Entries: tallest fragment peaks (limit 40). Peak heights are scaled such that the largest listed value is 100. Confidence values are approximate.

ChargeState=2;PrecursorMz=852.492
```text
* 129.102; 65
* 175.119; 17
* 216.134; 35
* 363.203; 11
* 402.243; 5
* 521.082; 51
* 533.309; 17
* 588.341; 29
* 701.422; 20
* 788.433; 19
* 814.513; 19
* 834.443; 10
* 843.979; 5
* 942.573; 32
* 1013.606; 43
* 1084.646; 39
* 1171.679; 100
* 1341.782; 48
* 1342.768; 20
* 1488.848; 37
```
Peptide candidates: {"SKFGLSAAQLLSVVQR": "50%", "SKFGLSAAQLISVVQR": "50%"}
Mass alone cannot separate the I and L versions.
Fragment annotation for the leading candidate:
mz,ion
1171.679,y11+
1341.782,y13+
1013.606,y9+
1084.646,y10+
1488.848,y14+
216.134,b2+
942.573,y8+
588.341,y5+
701.422,y6+
814.513,y7+
533.309,b5+
175.119,y1+
363.203,b3+
843.979,prec-NH3++
402.243,y3+

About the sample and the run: The analysed material came from Pseudomonas putida KT2440. The digestion used trypsin. The peptides were measured on LTQ Orbitrap XL.